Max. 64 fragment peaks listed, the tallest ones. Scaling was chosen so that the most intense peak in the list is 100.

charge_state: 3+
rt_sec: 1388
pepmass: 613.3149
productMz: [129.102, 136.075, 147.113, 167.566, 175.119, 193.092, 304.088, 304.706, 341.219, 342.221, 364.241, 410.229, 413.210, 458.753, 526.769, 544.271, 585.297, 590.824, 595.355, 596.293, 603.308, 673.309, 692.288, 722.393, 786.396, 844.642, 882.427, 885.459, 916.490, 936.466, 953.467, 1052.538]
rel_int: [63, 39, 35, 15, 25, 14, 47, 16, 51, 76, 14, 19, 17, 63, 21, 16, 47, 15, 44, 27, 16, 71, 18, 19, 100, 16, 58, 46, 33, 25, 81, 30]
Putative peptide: KDTQAEIVAGGNYDKTK
Estimated confidence: 90%
Lower-ranked matches: none
Chemical formula: C78H128N22O29; Precursor error: +0.6 ppm; Backbone bonds with an ion: 7 of 16; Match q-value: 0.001; Neutral mass: 1836.923 Da
Peak assignments: 147.113 is y1, 413.210 is y7²⁺, 882.427 is y8, 953.467 is y9, 1052.538 is y10, 526.769 is y10²⁺, 544.271 is b5, 673.309 is b6, 786.396 is b7, 885.459 is b8, 129.102 is y1-H2O, 341.219 is int. IVAG, 136.075 is immonium Y

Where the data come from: Derived from Maribacter sp. MAR_2009_72. Recorded for this sample: strain: MAR_2009_72 (DSM 29384); material: cells; medium: HaHa_100V with 0.3 g/L casamino acids; treatment: galactose; dose: 2 g/L; time: harvest at OD600 0.25. Protease: trypsin. Acquisition: HCD on Q Exactive HF.